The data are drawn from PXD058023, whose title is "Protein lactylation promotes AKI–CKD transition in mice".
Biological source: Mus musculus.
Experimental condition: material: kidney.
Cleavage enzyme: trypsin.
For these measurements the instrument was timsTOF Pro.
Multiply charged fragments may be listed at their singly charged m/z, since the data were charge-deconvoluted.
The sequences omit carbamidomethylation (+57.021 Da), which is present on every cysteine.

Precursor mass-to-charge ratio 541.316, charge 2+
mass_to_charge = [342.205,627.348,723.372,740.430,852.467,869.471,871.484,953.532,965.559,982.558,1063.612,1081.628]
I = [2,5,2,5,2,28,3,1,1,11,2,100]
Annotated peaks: y(4) 627.35 | y(5) +L 740.43 | y(6) +E 869.47 | y(7) +L 982.56 | b(3) +VLE 342.21 | parent 1081.63
Sequence: VLELK[hydroxyisobutyryl]EHK
ID confidence: 80%
Lower-ranked matches: VLELKEHK[hydroxyisobutyryl] (5%)
Observed mass: 1080.617 Da